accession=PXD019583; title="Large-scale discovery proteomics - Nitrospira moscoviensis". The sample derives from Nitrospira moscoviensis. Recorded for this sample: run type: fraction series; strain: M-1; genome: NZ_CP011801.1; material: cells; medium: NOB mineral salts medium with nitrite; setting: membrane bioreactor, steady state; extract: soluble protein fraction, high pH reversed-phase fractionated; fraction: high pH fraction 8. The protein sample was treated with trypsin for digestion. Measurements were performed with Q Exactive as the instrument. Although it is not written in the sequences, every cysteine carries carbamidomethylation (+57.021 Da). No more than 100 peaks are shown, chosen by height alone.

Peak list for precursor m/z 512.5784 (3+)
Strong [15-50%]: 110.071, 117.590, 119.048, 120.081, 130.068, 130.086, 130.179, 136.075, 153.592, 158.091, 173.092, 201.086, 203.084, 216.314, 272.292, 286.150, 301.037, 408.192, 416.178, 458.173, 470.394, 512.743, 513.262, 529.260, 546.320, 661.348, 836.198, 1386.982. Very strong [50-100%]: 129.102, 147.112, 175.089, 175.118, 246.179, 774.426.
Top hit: MAEDDTVIDKGDVK
Reliability: 0.90
Mods: none; Formula: C63H106N16O26S; Theoretical neutral mass: 1534.7185 Da; Mass error: -3.3 ppm; Explained intensity: 46%; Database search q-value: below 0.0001; From protein: Iron-sulfur cluster insertion protein ErpA 2 (erpA, A0A0K2GHP6); Taxon: Nitrospira moscoviensis
Fragment annotation:
- y1-H2O, 129.102
- y1-NH3, 130.086
- y1, 147.112
- a2, 175.089
- b2, 203.084
- y2, 246.179
- internal-DKGD, 416.178
- y5, 546.320
- y6, 661.348
- y7, 774.426